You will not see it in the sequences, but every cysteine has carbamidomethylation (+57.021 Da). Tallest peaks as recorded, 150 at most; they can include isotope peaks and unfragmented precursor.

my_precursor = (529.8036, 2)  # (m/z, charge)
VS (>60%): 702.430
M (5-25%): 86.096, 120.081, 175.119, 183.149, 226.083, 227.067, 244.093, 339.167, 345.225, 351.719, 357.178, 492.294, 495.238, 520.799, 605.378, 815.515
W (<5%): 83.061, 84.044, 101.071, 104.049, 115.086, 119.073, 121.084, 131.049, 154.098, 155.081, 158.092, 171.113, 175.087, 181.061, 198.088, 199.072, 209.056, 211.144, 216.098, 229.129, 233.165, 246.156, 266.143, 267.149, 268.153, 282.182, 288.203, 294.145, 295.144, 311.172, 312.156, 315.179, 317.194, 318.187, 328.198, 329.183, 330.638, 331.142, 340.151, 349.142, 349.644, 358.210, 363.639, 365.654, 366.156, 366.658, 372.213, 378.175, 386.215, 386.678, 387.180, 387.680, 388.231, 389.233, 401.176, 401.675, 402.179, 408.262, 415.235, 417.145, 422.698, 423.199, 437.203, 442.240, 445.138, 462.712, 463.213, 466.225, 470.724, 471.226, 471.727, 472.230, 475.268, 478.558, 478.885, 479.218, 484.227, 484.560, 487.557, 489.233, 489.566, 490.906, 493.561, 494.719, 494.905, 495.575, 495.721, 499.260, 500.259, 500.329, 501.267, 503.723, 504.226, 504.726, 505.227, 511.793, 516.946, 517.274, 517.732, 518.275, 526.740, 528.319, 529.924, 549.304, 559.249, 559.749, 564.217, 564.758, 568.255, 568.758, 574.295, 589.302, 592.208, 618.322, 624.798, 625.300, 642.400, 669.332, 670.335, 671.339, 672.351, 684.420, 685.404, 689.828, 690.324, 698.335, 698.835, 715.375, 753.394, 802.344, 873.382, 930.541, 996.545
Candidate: QDIPLFGIR
Reliability: firm
Could also be: -
Calculated monoisotopic mass: 1057.5920 Da; Intensity explained: 69%; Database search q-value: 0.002; Taxon: Pisum sativum; Observed mass: 1057.593 Da; Peptide ends: one end was not made by the enzyme
Ions assigned: 84.044 -> Imm-Q-17 | 86.096 -> Imm-L/I | 101.071 -> a1 | 120.081 -> Imm-F | 121.084 -> Imm-F iso1 | 158.092 -> y1-17 | 171.113 -> int. GI | 175.119 -> y1 | 183.149 -> int. IP-28 | 211.144 -> int. IP | 216.098 -> a2 | 226.083 -> b2-18 | 227.067 -> b2-17 | 244.093 -> b2 | 288.203 -> y2 | 328.198 -> y3-17 | 329.183 -> a3 | 339.167 -> b3-18 | 340.151 -> b3-17 | 345.225 -> y3 | 351.719 -> y6(2+) | 357.178 -> b3 | 408.262 -> y7(2+) | 415.235 -> int. PLFG | 437.203 -> b4-17 | 475.268 -> y4-17 | 492.294 -> y4 | 520.799 -> p-18(2+) | 528.319 -> int. PLFGI | 549.304 -> b5-18 | 605.378 -> y5 | 685.404 -> y6-17 | 702.430 -> y6 | 753.394 -> b7-18 | 815.515 -> y7 | 930.541 -> y8

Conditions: The sample was prepared from Lathyrus oleraceus. The sample: material: chloroplast membrane fraction; extract: sucrose gradient membrane fraction, in-gel tryptic digest. For digestion, trypsin was used. Measured on Orbitrap Eclipse.